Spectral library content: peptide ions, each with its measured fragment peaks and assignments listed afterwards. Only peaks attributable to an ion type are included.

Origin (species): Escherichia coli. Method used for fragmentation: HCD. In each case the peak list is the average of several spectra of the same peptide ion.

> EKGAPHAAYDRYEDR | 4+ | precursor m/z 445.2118
110.072 (62) = immonium H
136.076 (62) = immonium Y
175.119 (84) = y1
226.119 (41) = internal GAP
301.656 (24) = b6-H2O^2+
432.530 (27) = y10^3+
440.710 (100) = p-H2O^4+
440.962 (60) = p-H2O^4+ M+1
464.882 (58) = y11^3+
507.567 (35) = y13^3+
507.901 (36) = y13^3+ M+1
544.244 (43) = y8^2+
579.763 (96) = y9^2+
648.292 (30) = y10^2+
Probability correct: 99%

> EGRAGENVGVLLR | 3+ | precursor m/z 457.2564
102.056 (13) = a1
175.121 (44) = y1
288.206 (14) = y2
401.290 (32) = y3
500.362 (19) = y4
557.381 (100) = y5
600.279 (16) = b6
696.310 (18) = b7-H2O
714.320 (51) = b7
Probability correct: 99%

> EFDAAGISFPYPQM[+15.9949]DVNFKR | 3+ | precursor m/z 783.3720
171.112 (8) = internal GI
175.118 (25) = y1
226.117 (16) = internal PQ
240.133 (12) = internal GIS-H2O
242.150 (10) = internal AGI
249.122 (41) = a2
258.144 (12) = internal GIS
259.107 (35) = b2-H2O
263.102 (7) = internal FD
315.129 (9) = internal DAAG
374.133 (69) = b3-H2O
392.143 (14) = b3
445.169 (38) = b4-H2O
516.206 (16) = b5-H2O
543.786 (24) = y9-CH4SO^2+
564.324 (6) = y4
573.230 (14) = b6-H2O
575.785 (100) = y9^2+
657.320 (6) = y10^2+
663.395 (11) = y5
673.843 (17) = y11-CH4SO^2+
705.843 (72) = y11^2+
779.381 (24) = y12^2+
822.895 (18) = y13^2+
907.946 (12) = y15^2+
925.456 (8) = y7
1086.565 (44) = y9-CH4SO
1150.563 (76) = y9
1346.684 (37) = y11-CH4SO
1410.677 (50) = y11
Probability correct: 99%